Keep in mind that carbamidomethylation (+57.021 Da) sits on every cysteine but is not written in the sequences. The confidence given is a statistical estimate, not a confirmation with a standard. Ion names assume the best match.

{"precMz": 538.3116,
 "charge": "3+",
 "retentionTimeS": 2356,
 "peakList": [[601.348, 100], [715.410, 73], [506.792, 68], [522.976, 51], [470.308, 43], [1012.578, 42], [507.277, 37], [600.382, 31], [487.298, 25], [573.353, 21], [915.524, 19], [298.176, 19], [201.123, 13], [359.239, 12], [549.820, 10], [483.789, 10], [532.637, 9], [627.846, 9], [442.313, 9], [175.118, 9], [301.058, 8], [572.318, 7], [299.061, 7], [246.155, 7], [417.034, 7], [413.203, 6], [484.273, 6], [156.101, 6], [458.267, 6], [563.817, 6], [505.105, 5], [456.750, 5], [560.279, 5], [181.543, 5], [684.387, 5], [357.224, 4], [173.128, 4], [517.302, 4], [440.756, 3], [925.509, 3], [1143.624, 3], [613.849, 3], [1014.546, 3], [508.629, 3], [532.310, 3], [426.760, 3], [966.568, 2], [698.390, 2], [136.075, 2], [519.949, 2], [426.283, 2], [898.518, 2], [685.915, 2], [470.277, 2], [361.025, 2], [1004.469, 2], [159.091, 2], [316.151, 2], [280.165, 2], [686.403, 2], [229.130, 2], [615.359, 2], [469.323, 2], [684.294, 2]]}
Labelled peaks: 175.118 [y(1) +R]; 246.155 [y(2) +A]; 359.239 [y(3) +L]; 487.298 [y(4) +Q]; 600.382 [y(5) +I]; 715.410 [y(6) +D]; 915.524 [y(7) +K[Lactyl]]; 458.267 [y(7)^2]; 1012.578 [y(8) +P]; 506.792 [y(8)^2]; 1143.624 [y(9) +M]; 572.318 [y(9)^2]; 357.224 [b(3) +RVT]; 470.308 [b(4) +I]; 601.348 [b(5) +M]; 898.518 [b(7) +PK[Lactyl]]; 507.277 [b(8)^2 +D]; 563.817 [b(9)^2 +I]; 627.846 [b(10)^2 +Q]; 684.387 [b(11)^2 +L]; 229.130 [y(2)-NH3]; 470.277 [y(4)-NH3]; 440.756 [b(7)-H2O^2]; 442.313 [a(4)]; 573.353 [a(5)]; 532.310 [precursor-H2O^3]; 532.637 [precursor-NH3^3]; 173.128 [int VT-CO]; 201.123 [int VT]; 298.176 [int PK[Lactyl]]; 316.151 [int K[Lactyl]D]; 413.203 [int PK[Lactyl]D]
Interpretation: RVTIMPK[Lactyl]DIQLAR
Probability correct: 75%
Not ruled out: anything else [25%]
Observed mass: 1611.913 Da

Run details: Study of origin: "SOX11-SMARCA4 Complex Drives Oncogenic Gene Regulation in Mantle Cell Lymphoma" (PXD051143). The sample was obtained from Homo sapiens. Sample details: strain: JVM2; material: nuclear protein extract; genotype: BioID2 only (control); treatment: doxycycline 0.1 ug/mL and biotin 50 uM; time: 24 h; extract: streptavidin pull-down of biotinylated proteins. Digestion protease: trypsin. Acquisition details: instrument Orbitrap Fusion Lumos, fragmentation HCD.